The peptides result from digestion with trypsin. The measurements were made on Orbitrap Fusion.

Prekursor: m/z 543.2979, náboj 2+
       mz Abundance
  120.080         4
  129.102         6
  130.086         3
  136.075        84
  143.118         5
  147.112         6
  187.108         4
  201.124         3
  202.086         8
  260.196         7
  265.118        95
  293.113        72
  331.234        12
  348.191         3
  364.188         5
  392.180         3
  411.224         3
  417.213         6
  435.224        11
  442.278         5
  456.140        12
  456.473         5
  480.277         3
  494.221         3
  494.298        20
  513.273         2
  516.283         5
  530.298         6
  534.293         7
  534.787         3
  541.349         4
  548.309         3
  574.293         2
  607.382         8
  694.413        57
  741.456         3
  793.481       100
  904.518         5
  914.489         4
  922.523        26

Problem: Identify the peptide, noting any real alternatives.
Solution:
- YEVSIYALK, very strong

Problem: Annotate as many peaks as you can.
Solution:
147.112  y1
260.196  y2
331.234  y3
494.298  y4
607.382  y5
694.413  y6
793.481  y7
922.523  y8
293.113  b2
392.180  b3
129.102  y1-H2O
130.086  y1-NH3
904.518  y8-H2O
265.118  a2
364.188  a3
534.293  p-H2O^2+
534.787  p-NH3^2+
187.108  internal VS
201.124  internal SI
348.191  internal IYA
435.224  internal SIYA
136.075  imm. Y

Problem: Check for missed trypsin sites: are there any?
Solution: Missed sites: 0.

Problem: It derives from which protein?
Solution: Fibronectin (FN1, A0A8D1VDG8), residues 1880 to 1888; it is shared, with other genes numbering 11.

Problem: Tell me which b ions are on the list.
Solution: b2 and b3.